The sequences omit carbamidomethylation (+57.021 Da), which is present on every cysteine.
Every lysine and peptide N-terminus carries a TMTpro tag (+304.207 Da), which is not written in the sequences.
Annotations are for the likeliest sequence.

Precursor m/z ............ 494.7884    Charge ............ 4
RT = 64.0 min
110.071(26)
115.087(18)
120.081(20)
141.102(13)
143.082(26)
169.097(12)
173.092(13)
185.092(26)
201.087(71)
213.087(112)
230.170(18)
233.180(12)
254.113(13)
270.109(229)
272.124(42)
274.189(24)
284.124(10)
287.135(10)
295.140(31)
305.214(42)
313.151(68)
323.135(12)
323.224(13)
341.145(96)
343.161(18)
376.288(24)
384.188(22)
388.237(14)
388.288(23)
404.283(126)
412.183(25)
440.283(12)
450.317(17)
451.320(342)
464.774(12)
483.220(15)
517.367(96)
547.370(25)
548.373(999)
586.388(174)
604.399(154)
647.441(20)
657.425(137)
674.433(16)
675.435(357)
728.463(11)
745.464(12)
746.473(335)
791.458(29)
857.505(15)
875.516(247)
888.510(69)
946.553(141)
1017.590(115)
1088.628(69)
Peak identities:
451.32 y1
548.37 y2
791.46 y5
888.51 y6
404.28 b1
517.37 b2
604.40 b3
675.44 b4
746.47 b5
875.52 b6
946.55 b7
1017.59 b8
1088.63 b9
586.39 b3-H2O
657.43 b4-H2O
728.46 b5-H2O
857.51 b6-H2O
376.29 a1
647.44 a4
115.09 AA-CO internal
141.10 AP-CO internal
143.08 AA internal
169.10 AP internal
173.09 AE-CO internal
185.09 PD-CO internal
201.09 AE internal
213.09 PD internal
254.11 AAE-H2O internal
270.11 PDG internal
272.12 AAE internal
284.12 APD internal
341.15 APDG internal
343.16 AAEA internal
305.21 intact tag
Interpretation: VLSAAEAAAPDGAPK (very strong, 99%)
Calculated monoisotopic mass: 1975.1235 Da | Precursor error: +0.5 ppm | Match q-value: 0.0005

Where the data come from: Species sampled: Rattus norvegicus. Experimental condition: material: hippocampus; time: aged (70 weeks old at start); tmt mix: ethanol gavage and water gavage rats; fraction: 2. The peptides come from proteins digested with trypsin. The instrument was Q Exactive HF.